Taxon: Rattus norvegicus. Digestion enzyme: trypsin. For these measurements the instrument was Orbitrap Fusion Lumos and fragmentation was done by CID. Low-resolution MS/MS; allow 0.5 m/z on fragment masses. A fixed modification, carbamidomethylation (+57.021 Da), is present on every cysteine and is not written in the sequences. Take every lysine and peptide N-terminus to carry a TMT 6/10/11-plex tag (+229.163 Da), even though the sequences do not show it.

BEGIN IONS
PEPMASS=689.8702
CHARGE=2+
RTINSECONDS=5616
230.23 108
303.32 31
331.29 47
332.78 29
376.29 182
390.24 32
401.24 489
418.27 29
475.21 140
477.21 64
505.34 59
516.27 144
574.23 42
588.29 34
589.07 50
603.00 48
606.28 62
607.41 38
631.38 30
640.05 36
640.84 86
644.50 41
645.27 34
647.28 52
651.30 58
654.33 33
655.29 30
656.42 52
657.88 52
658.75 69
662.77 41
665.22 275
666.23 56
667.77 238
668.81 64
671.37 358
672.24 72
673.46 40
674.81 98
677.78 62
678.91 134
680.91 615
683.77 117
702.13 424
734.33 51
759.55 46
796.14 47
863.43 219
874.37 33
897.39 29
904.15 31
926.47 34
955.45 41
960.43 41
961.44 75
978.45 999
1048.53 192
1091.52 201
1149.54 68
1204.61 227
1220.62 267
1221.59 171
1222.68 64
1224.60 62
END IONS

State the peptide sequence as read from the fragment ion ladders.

With m/z 689.8702 and charge 2+, the precursor has a neutral mass of 1377.726 Da.

Stepping through the y ions from the C-terminus, beginning from water plus a proton (19.018):
y(n) 401.24: +382.22 = a gap (residues unknown)
y(n) 516.27: +115.03 = D
y(n) 874.37: +358.10 = a gap (residues unknown)
y(n) 1048.53: +174.16 = perhaps S + S
Gap from the last y ion to MH+: 330.20 = T with the terminal +229.16

b series, N-terminal residue first, counted from a proton (1.007):
b1 331.29: +330.28 = T with the terminal +229.16
b2 418.27: +86.98 = S
b3 505.34: +87.07 = S
b4 606.28: +100.94 = T
b5 734.33: +128.05 = Q
b6 863.43: +129.10 = E
b7 978.45: +115.02 = D
b8 1091.52: +113.07 = L/I
b9 1204.61: +113.09 = L/I
From: last b ion; to: whole peptide (MH+ - H2O); difference: 156.11 = R

Peptide matched to the spectrum: TSSTQEDIIR, computed mass 1377.730 Da. These steps cannot tell L from I.

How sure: confident
Fragment matches:
303.32,a1
331.29,b1
390.24,a2
401.24,y3
418.27,b2
477.21,a3
505.34,b3
516.27,y4
588.29,b4-H2O
606.28,b4
680.91,parent-H2O++
734.33,b5
863.43,b6
874.37,y7
960.43,b7-H2O
978.45,b7
1048.53,y9
1091.52,b8
1204.61,b9